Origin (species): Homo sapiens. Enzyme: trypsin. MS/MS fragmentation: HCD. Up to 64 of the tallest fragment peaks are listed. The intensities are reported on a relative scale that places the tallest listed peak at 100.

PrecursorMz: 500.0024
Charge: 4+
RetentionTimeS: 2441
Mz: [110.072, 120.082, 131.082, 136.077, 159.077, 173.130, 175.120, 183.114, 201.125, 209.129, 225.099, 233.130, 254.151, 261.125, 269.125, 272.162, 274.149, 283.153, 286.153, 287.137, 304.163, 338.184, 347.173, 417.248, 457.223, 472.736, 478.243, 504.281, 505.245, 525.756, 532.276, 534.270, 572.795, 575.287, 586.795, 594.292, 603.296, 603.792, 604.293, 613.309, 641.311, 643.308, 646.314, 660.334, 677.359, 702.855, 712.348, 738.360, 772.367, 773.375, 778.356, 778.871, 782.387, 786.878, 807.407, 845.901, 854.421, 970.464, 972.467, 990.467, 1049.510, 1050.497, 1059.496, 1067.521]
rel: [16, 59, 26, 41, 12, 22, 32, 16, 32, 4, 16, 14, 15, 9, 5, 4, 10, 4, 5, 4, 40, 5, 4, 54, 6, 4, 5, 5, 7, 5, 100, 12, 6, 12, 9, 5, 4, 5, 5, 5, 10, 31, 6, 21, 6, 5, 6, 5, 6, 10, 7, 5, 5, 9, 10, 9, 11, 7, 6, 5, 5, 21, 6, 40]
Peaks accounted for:
175.12 → y1
304.16 → y2
417.25 → y3
209.13 → y3^2
532.28 → y4
660.33 → y5
807.41 → y6
970.46 → y7
1067.52 → y8
534.27 → y8^2
646.31 → y10^2
702.86 → y11^2
201.13 → b2
272.16 → b3
286.15 → y2-18
287.14 → y2-17
643.31 → y5-17
1049.51 → y8-18
1050.50 → y8-17
525.76 → y8-17^2
773.38 → y13-17^2
854.42 → y14-18^2
183.11 → b2-18
254.15 → b3-18
575.29 → b6-18
586.80 → b11-18^2
173.13 → a2
131.08 → SA-28 internal
159.08 → SA internal
225.10 → SH internal
233.13 → PY-28 internal
261.13 → PY internal
338.18 → LSH internal
110.07 → immonium H
120.08 → immonium F
136.08 → immonium Y
Candidate sequences:
- ISAYSALSHPYFQDLER, 99%
PTMs: none | Monoisotopic mass: 1995.9690 Da | Explained intensity: 81% | Cleavages seen: 12 of 16